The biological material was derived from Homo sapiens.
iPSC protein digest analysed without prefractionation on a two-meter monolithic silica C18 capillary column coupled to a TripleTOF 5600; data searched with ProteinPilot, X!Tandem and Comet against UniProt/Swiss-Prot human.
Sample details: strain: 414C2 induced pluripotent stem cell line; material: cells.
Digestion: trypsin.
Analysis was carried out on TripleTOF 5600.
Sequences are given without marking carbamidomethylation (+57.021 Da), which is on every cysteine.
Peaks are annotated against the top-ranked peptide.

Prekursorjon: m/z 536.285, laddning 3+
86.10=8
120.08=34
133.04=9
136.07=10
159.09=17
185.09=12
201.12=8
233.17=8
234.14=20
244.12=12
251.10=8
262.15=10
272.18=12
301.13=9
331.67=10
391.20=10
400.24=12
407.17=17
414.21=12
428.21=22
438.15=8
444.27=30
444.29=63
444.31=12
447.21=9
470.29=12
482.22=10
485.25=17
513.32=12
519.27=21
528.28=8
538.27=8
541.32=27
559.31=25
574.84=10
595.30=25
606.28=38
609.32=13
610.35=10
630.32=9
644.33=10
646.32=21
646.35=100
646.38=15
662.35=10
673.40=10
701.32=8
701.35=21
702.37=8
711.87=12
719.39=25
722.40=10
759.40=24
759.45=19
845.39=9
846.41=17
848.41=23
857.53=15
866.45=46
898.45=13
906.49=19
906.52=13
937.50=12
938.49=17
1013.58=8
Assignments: y2 234.14, a5 513.32, b5 541.32, y5 559.31, y6 646.35, b6 701.35, y12 2+ 711.87, b7 848.41, y8 906.49
Proposed peptide: LAWGLCFLSDPISK
Estimated probability: 99%
Modified residues: only the fixed ones
Calculated monoisotopic mass: 1605.8225 Da
Matched intensity: 23%
Bond coverage: 7 of 13
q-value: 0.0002
Precursor neutral mass: 1605.833 Da